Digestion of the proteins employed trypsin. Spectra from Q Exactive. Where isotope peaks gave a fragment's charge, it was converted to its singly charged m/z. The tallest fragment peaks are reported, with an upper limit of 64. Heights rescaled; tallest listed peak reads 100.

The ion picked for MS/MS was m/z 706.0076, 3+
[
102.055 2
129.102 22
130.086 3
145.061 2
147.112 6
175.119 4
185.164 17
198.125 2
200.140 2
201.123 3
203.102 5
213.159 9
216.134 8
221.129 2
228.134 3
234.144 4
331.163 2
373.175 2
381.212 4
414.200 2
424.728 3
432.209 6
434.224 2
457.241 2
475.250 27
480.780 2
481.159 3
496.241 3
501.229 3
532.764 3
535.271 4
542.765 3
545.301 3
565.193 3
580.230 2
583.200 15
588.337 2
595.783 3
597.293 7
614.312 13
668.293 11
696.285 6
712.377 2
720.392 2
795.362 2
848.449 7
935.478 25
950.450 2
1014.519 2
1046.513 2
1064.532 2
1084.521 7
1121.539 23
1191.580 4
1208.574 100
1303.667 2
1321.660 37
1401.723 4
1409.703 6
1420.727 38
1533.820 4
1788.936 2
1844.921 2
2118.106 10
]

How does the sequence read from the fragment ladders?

Converting the precursor at m/z 706.0076 (3+) to neutral mass gives 2115.001 Da.

y ladder from the C-terminus, baseline water + proton = 19.018:
y1 147.112: +128.094 = K
y2 234.144: +87.032 = S
y4 434.224: +200.080 = a gap consistent with A + E
y5 535.271: +101.047 = T
y7 720.392: +185.121 = a gap consistent with G + K
y? 848.449: +128.057 = a gap consistent with Q, or A + G
y? 935.478: +87.029 = S
y? 1064.532: +129.054 = E
y? 1121.539: +57.007 = G
y? 1208.574: +87.035 = S
y? 1321.660: +113.086 = L/I
y? 1420.727: +99.067 = V
y? 1533.820: +113.093 = L/I
From the last y ion to the intact peptide (MH+): 582.19 = a stretch that the mass alone does not identify

b series, reading in from the N-terminus, initial value a proton (1.007):
b2 216.134: +215.127 = a gap consistent with K + S
b3 331.163: +115.029 = D
b4 432.209: +101.046 = T
b5 583.200: +150.991 = C(+47.98)
b6 696.285: +113.085 = L/I
b7 795.362: +99.077 = V

So far the sequence reads <215.127>DTC(triox)LVLSGES<128.057><185.121>T<200.080>SK, with masses in place of the unread parts. Each L may be isoleucine.

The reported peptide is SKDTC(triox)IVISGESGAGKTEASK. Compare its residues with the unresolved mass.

SK weighs 215.127, for the gap of 215.127.
GA weighs 128.059, for the gap of 128.057.
GK weighs 185.116, for the gap of 185.121.
EA weighs 200.080, for the gap of 200.080.
Total: 2115.000 Da calculated, 2115.001 Da from the precursor.

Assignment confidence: probable
Fragment annotation: 102.055 = Imm-E; 129.102 = y1-18; 130.086 = y1-17; 145.061 = internal SG; 147.112 = y1; 185.164 = internal IV-28; 198.125 = b2-18; 201.123 = internal IS; 213.159 = internal IV; 216.134 = b2; 234.144 = y2; 331.163 = b3; 414.200 = b4-18; 424.728 = y9^2; 432.209 = b4; 434.224 = y4; 481.159 = internal DTC(triox)I; 532.764 = y11^2; 535.271 = y5; 565.193 = b5-18; 583.200 = b5; 595.783 = y13-18^2; 668.293 = a6; 696.285 = b6; 720.392 = y7; 795.362 = b7; 848.449 = y9; 935.478 = y10; 1046.513 = y11-18; 1064.532 = y11; 1121.539 = y12; 1208.574 = y13; 1321.660 = y14; 1420.727 = y15; 1533.820 = y16